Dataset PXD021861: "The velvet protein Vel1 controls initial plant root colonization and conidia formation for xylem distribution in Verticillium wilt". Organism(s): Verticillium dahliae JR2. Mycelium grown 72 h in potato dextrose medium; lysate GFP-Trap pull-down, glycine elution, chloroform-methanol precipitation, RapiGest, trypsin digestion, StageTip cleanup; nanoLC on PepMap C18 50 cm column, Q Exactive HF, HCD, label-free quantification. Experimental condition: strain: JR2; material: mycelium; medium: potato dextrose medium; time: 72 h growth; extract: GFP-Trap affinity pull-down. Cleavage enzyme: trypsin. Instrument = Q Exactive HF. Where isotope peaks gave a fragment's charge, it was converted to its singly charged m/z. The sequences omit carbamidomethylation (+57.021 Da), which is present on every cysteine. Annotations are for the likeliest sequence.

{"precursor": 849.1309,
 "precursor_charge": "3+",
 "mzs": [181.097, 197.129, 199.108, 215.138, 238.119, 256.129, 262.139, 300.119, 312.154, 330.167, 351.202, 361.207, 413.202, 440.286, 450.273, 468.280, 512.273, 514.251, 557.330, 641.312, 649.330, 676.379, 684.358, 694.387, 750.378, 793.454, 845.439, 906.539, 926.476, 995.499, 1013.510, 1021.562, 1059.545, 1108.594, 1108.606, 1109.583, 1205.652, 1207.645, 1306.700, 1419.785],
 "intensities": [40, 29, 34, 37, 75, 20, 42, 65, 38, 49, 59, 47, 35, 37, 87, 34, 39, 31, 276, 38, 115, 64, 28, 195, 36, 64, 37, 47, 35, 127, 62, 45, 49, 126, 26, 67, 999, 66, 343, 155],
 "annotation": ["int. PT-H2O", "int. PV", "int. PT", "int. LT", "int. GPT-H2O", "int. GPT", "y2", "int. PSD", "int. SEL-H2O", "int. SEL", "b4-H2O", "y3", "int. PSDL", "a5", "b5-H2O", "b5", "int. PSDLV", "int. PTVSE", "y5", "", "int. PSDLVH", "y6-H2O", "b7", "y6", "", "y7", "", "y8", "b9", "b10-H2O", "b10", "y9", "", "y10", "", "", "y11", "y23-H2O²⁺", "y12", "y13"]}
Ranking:
1. LGPTVSELESLLTPSDLVHPVVDK - almost certain, 99%
Mods: none | Calculated mass: 2544.3687 Da | Precursor mass error: +0.9 ppm | Explained intensity: 93% | Order not fixed by the main ion series: L1-V5, S6-E7, L8-E9, P20-V21, D23-K24